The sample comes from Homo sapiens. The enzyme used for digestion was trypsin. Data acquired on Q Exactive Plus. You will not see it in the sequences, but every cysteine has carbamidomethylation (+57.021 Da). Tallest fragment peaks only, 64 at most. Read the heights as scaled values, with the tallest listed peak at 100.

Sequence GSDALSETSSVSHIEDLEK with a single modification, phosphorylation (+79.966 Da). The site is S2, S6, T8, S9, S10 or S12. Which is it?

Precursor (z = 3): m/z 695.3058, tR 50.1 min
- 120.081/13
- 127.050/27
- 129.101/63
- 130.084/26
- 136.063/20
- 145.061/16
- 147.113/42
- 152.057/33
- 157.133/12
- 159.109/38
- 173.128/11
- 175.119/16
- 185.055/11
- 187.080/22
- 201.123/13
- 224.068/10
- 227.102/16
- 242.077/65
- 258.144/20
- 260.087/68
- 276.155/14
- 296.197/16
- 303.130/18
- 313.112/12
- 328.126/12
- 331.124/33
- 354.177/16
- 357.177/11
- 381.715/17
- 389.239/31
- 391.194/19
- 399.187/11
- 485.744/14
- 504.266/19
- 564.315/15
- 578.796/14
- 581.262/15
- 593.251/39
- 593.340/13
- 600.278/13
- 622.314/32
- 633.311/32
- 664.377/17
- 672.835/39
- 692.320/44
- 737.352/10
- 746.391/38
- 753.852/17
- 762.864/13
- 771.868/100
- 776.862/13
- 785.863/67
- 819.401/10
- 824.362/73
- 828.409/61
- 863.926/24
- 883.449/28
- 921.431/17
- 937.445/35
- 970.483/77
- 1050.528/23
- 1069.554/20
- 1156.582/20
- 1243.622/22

Compatible with y12^2+ at 672.835 and y13^2+ at 737.352: S6. Not compatible: T8. The signal assigned to y11^2+ at 622.314, y12^2+ at 672.835 and y11 at 1243.622 is compatible with S6 and not with S9. The evidence from b2 at 145.061, b3 at 260.087 and b4 at 331.124 fits S6 and not S2. It sits on S6: GSDALS[Phospho]ETSSVSHIEDLEK.

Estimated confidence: 0.99
What each peak is: 147.113 y1 +K; 276.155 y2 +E; 389.239 y3 +L; 504.266 y4 +D; 633.311 y5 +E; 746.391 y6 +I; 883.449 y7 +H; 970.483 y8 +S; 485.744 y8^2+; 1069.554 y9 +V; 1156.582 y10 +S; 578.796 y10^2+; 1243.622 y11 +S; 622.314 y11^2+; 672.835 y12^2+ +T; 737.352 y13^2+ +E; 145.061 b2 +GS; 260.087 b3 +D; 331.124 b4 +A; 129.101 y1-18; 130.084 y1-17; 258.144 y2-18; 771.868 y14-98^2+; 828.409 y15-98^2+; 863.926 y16-98^2+; 127.050 b2-18; 242.077 b3-18; 313.112 b4-18; 303.130 a4